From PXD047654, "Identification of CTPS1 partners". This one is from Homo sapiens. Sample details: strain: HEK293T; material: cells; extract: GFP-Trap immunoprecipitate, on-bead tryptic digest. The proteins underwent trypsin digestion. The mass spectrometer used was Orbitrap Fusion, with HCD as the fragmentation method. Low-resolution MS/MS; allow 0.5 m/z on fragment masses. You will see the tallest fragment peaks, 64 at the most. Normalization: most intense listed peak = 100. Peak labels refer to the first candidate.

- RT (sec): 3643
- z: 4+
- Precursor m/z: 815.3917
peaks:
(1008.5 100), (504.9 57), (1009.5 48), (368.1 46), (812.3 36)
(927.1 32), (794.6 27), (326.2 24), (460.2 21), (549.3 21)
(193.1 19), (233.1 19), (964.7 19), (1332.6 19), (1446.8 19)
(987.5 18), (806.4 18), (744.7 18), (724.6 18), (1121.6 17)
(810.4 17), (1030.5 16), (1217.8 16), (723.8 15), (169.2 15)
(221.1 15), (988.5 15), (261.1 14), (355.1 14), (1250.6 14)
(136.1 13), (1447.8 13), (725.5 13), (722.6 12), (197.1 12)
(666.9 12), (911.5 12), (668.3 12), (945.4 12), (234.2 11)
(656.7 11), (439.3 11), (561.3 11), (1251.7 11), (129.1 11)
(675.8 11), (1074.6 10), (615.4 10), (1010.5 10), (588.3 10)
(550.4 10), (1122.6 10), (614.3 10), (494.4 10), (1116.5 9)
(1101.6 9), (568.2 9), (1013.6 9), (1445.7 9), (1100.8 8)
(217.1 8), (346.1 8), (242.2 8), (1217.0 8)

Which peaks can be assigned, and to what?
{"y2": 234.2, "y4": 460.2, "y5": 588.3, "y7": 812.3, "y8": 911.5, "y9": 1008.5, "y9^2": 504.9, "y10": 1121.6, "y11": 1250.6, "y13": 1446.8, "y18^2": 1030.5, "y21^2": 1217.0, "y25^3": 964.7, "y26^3": 1013.6, "b2": 221.1, "b3": 368.1, "b5": 568.2, "y1-18": 129.1, "y2-17": 217.1, "y3-17": 346.1, "a2": 193.1, "imm(Y)": 136.1, "y9+i": 1009.5, "y10+i": 1122.6, "y11+i": 1251.7, "y13+i": 1447.8}

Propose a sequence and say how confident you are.
GYM[+15.9949]LSEEPYIHANYQPVEIPVSHKPESK
Match confidence: 0.90
Alternative assignments: none

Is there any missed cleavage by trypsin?
No, none.

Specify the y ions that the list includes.
y2, y4, y5, y7, y8, y9, y10, y11, y13, y18, y21, y25 and y26.